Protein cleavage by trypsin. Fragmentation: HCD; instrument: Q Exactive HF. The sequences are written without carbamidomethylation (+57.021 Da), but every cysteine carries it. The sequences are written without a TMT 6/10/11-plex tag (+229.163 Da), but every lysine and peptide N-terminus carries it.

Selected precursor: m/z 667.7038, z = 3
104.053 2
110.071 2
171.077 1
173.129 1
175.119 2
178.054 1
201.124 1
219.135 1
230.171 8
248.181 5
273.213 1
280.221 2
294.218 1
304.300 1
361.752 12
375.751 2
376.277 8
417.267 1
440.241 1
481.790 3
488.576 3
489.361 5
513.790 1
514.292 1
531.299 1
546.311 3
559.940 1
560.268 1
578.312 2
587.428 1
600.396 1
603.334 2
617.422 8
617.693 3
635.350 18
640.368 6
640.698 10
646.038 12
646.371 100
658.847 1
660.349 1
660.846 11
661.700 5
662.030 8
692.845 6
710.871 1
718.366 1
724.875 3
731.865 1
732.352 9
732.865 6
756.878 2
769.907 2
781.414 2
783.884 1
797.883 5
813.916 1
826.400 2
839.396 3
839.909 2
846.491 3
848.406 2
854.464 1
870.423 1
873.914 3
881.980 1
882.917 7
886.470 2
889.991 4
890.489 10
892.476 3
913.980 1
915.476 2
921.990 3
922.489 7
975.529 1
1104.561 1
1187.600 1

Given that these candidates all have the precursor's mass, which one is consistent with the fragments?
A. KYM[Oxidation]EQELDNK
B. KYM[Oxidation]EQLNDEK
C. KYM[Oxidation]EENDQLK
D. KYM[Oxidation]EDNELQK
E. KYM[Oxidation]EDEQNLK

Answer: C (KYM[Oxidation]EENDQLK). Matching b and y ions: 7 for A, 7 for B, 12 for C, 9 for D and 9 for E.

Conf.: 99%
Explained peaks:
376.277,y1
489.361,y2
617.422,y3
846.491,y5
975.529,y6
587.428,b1
294.218,b1++
375.751,b2++
513.790,b4++
578.312,b5++
692.845,b7++
756.878,b8++
600.396,y3-NH3
646.371,prec-CH4SO+++
661.700,prec-H2O+++
662.030,prec-NH3+++
104.053,immonium M
230.171,whole tag
514.292,b4++ 13C